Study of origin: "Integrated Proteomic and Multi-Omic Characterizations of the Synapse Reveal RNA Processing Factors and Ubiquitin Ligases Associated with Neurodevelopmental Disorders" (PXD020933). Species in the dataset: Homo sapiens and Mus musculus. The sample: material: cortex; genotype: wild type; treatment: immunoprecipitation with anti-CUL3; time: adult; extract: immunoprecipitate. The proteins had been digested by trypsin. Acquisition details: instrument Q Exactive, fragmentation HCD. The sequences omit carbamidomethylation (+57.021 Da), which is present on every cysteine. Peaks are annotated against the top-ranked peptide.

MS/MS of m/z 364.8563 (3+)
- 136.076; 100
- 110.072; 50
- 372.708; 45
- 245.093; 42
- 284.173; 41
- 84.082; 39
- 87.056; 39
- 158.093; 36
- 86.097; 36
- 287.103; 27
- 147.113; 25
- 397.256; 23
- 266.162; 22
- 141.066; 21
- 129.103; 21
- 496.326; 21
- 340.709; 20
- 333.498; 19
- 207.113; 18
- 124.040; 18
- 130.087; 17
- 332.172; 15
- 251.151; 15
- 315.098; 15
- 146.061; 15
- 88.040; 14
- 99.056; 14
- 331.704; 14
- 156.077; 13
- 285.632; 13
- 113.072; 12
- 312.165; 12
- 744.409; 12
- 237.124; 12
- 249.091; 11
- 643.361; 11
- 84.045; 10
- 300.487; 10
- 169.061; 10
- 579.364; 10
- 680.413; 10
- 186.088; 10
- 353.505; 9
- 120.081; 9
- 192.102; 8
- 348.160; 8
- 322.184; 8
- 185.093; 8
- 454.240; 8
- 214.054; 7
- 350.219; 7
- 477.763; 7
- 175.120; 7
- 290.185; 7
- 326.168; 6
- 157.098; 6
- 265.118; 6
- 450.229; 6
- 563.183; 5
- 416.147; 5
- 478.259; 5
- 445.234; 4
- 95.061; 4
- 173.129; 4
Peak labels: [(147.113, "y1"), (284.173, "y2"), (397.256, "y3"), (496.326, "y4"), (643.361, "y5"), (322.184, "y5^2+"), (744.409, "y6"), (372.708, "y6^2+"), (454.240, "y7^2+"), (186.088, "b2"), (129.103, "y1-H2O"), (130.087, "y1-NH3"), (266.162, "y2-H2O"), (579.364, "y5-CH4SO"), (290.185, "y5-CH4SO^2+"), (680.413, "y6-CH4SO"), (340.709, "y6-CH4SO^2+"), (445.234, "y7-H2O^2+"), (169.061, "b2-NH3"), (87.056, "a1"), (158.093, "a2"), (237.124, "internal YT-CO"), (249.091, "internal TM(ox)"), (251.151, "internal LH"), (265.118, "internal YT"), (348.160, "internal TM(ox)V"), (350.219, "internal VLH"), (84.082, "imm K-NH3"), (86.097, "imm L/I"), (110.072, "imm H"), (136.076, "imm Y")]
Peptide call: NAYTM(ox)VLHK
Reliability: 99%
Next best: n/a
Modifications: oxidation on M5
Elemental formula: C48H77N13O14S
Calculated monoisotopic mass: 1091.5434 Da
Mass error: +3.4 ppm
Bonds covered: 7 of 8
Neutral mass: 1091.547 Da
Order taken from the database: N1-A2